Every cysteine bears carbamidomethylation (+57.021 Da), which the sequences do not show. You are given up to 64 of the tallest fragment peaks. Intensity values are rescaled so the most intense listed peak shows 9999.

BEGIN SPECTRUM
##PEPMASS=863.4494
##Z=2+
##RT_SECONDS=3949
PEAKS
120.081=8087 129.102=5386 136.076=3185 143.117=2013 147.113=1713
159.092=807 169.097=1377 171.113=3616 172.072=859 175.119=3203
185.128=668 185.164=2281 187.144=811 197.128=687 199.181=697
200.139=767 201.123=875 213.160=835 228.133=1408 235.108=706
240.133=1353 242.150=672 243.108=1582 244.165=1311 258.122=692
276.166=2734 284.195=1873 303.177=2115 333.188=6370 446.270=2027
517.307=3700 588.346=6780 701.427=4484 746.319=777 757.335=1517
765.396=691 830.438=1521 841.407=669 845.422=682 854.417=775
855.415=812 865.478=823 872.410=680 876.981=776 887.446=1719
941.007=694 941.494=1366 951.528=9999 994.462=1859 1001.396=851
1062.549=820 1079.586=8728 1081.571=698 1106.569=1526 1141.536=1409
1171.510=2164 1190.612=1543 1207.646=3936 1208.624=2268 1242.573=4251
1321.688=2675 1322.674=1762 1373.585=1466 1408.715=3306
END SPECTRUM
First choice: VAFSNQQSYIAAISAR
Confidence: high
Chemical formula: C76H120N22O24
Error: -0.2 ppm
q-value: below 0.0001
Observed mass: 1724.884 Da
Identified fragments: 120.081 (imm. F) | 136.076 (imm. Y) | 143.117 (a2) | 171.113 (b2) | 175.119 (y1) | 185.128 (internal IA) | 201.123 (internal IS) | 235.108 (internal FS) | 243.108 (internal NQ) | 333.188 (y3) | 446.270 (y4) | 517.307 (y5) | 588.346 (y6) | 701.427 (y7) | 951.528 (y9) | 1062.549 (y10-NH3) | 1079.586 (y10) | 1190.612 (y11-NH3) | 1207.646 (y11) | 1321.688 (y12) | 1408.715 (y13)

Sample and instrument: Origin (species): Nasonia vitripennis. Digestion enzyme: trypsin. Data were collected on Q Exactive HF.